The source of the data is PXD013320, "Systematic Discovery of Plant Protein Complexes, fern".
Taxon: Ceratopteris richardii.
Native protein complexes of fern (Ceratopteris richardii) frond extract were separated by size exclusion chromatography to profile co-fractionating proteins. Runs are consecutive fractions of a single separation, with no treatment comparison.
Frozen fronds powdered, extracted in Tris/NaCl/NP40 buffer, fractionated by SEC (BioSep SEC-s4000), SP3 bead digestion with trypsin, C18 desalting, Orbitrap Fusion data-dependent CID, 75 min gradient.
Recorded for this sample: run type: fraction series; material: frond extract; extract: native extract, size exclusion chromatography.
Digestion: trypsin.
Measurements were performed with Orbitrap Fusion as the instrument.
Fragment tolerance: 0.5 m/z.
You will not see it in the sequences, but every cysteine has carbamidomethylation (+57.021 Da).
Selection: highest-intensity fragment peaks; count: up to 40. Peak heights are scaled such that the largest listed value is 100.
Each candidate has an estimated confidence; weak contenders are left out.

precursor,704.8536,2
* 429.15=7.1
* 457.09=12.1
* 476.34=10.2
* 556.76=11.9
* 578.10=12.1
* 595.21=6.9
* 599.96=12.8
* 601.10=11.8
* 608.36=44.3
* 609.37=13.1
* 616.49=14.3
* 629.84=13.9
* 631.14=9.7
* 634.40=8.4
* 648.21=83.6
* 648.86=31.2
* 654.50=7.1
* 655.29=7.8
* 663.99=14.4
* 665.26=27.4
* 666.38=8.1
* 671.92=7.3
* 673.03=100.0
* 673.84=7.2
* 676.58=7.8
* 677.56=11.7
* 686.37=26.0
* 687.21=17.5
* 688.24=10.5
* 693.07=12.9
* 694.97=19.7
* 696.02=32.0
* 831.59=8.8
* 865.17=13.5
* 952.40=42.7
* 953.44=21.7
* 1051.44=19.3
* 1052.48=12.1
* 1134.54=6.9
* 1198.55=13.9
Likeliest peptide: LPM(ox)VSSISSSEQK (very high, 99%)
Modified residues: oxidation on M3
Bonds covered: 9 of 12
Protein match: Histidine decarboxylase (KP509_17G003300, A0A8T2SSD4)
Protein positions: 376-388
Precursor neutral mass: 1407.693 Da
Peak assignments:
  429.15 a4
  457.09 b4
  578.10 y5
  599.96 y11++
  631.14 b6
  648.21 y12++
  665.26 y6
  666.38 y6 isotope
  696.02 p-H2O++
  831.59 b8
  865.17 y8
  952.40 y9
  953.44 y9 isotope
  1051.44 y10
  1052.48 y10 isotope
  1134.54 b11
  1198.55 y11